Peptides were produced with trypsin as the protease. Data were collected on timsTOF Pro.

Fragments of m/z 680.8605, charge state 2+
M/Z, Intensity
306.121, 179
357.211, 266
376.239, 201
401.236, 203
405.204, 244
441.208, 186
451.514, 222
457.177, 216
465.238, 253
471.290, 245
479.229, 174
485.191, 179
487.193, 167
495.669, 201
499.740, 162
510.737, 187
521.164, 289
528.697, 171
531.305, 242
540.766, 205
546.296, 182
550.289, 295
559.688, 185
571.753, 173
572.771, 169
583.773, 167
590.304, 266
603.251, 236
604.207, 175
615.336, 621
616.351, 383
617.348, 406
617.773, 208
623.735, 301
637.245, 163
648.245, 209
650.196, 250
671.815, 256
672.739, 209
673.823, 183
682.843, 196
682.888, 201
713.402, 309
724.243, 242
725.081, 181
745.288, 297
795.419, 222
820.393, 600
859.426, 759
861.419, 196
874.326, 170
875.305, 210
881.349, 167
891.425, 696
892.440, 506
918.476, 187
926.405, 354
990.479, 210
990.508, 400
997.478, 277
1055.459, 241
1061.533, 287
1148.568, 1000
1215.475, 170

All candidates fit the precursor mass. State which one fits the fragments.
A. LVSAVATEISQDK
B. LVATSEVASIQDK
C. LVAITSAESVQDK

A

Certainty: 99%
Assigned peaks: [(590.30, "y5"), (820.39, "y7"), (891.43, "y8"), (990.51, "y9"), (1061.53, "y10"), (1148.57, "y11")]